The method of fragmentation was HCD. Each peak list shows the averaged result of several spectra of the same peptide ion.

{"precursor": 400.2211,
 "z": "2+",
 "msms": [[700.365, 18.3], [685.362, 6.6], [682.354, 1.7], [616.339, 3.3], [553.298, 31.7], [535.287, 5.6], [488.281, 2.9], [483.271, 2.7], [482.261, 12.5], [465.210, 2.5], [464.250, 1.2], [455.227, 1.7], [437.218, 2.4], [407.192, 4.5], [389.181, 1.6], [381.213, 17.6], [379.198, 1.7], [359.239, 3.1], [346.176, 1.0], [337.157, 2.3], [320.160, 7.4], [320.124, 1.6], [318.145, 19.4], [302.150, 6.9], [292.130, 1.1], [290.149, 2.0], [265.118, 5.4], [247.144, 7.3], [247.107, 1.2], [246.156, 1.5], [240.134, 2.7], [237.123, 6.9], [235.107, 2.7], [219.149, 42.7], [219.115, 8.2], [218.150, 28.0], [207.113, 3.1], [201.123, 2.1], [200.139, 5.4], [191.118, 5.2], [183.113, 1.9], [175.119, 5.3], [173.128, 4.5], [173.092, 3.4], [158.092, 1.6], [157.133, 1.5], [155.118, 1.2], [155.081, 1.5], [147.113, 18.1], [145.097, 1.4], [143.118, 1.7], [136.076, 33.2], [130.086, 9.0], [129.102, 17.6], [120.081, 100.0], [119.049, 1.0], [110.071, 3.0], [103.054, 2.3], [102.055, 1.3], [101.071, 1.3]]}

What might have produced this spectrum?
  VFATYAK (high)

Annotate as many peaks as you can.
120.081 imm F, 129.102 y1-H2O, 130.086 y1-NH3, 136.076 imm Y, 145.097 internal-AT-CO, 147.113 y1, 155.081 internal-AT-H2O, 173.092 internal-AT, 191.118 internal-FA-CO, 200.139 y2-H2O, 201.123 y2-NH3, 207.113 internal-YA-CO, 218.150 y2, 219.115 internal-FA, 219.149 a2, 235.107 internal-YA, 237.123 internal-TY-CO, 247.107 internal-TY-H2O, 247.144 b2, 265.118 internal-TY, 302.150 internal-FAT-H2O, 320.160 internal-FAT, 381.213 y3, 407.192 internal-ATYA, 464.250 y4-H2O, 482.261 y4, 483.271 y4 M+1, 535.287 y5-H2O, 553.298 y5, 682.354 y6-H2O, 700.365 y6

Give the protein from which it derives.
Maltoporin (lamB, P02943), residues 390 to 396.

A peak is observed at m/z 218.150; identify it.
The m/z 218.150 peak is y2, meaning the last 2 residues (AK), charge 1+.

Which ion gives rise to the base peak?
The peak at m/z 120.081 belongs to imm F, i.e. the immonium ion of phenylalanine.